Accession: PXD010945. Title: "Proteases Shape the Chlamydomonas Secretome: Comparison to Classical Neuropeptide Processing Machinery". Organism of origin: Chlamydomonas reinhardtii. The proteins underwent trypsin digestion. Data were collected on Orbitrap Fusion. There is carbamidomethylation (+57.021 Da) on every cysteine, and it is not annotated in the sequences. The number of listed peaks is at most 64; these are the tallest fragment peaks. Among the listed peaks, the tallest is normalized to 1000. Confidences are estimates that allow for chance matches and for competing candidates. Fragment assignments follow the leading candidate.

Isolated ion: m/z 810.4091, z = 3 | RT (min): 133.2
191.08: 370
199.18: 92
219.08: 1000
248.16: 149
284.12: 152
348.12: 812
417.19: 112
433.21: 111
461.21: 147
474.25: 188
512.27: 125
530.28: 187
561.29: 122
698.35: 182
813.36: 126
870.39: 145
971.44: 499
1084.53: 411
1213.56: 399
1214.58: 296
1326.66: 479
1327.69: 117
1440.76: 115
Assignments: 191.08 a2 | 219.08 b2 | 248.16 y2 | 284.12 b3-CH4SO | 348.12 b3 | 417.19 int. LTDS | 433.21 a4 | 461.21 b4 | 474.25 y4 | 561.29 y5 | 698.35 y6 | 870.39 y8 | 971.44 y9 | 1084.53 y10 | 1213.56 y11 | 1326.66 y12 | 1327.69 b12-H2O | 1440.76 b13-H2O
Potential peptides: {"M[Oxidation]AEILTDSLLLELTGDHSPETK": "near certain"}
PTMs: oxidation on M1; Chemical formula: C104H173N25O39S; Precursor mass error: +0.5 ppm; Share of listed intensity explained: 87%; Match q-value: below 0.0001; Protein match: Uncharacterized protein (CHLRE_12g496700v5, A8JGN2); Protein positions: 99-120; Protein's organism: Chlamydomonas reinhardtii; Measured neutral mass: 2428.205 Da; Order not shown by the fragments: M1-A2, L5-L10, G15-D16, P19-E20, T21-K22